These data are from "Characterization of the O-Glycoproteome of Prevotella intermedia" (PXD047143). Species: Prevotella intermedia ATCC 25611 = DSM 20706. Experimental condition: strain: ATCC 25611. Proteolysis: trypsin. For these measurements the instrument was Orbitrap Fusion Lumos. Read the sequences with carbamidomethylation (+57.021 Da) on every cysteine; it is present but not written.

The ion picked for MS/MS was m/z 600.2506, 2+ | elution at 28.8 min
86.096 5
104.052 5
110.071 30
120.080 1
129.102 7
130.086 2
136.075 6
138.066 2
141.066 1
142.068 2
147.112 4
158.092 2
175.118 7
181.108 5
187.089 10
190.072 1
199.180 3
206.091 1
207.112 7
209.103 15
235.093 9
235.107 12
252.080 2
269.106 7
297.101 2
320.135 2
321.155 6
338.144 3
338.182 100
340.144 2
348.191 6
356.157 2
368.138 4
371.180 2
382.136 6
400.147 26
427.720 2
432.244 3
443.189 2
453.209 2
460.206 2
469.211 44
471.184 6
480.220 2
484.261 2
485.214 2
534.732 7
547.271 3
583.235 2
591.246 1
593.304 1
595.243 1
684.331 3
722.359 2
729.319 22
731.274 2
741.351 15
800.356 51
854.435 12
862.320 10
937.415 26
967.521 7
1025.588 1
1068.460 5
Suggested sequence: MMHAEFDYR
Reliability: 99%
Modified residues: none
Calculated mass: 1198.4899 Da
Mass error: -2.8 ppm
Bonds covered: 7 of 8
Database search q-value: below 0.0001
Neutral mass: 1198.487 Da
Stretches of unproven order: E5-F6
Annotation: y2+ 338.182, y6+ 800.356, y7++ 469.211, Imm-H 110.071, y7+ 937.415, b3+ 400.147, y5+ 729.319, internal HA 209.103, b7+ 862.320, a2+ 235.093, y1+ 175.118, y8++ 534.732, internal MH 269.106, b4+ 471.184, b3-H2O+ 382.136, Imm-Y 136.075, y2-NH3+ 321.155, y8+ 1068.460, internal HA-CO 181.108, Imm-M 104.052, internal HAE 338.144, a4+ 443.189, internal HAEF 485.214, internal HAE-H2O 320.135, y5-H2O++ 356.157, internal MHA 340.144, y7-H2O++ 460.206, y3+ 453.209, y1-NH3+ 158.092, precursor-H2O++ 591.246, Imm-F 120.080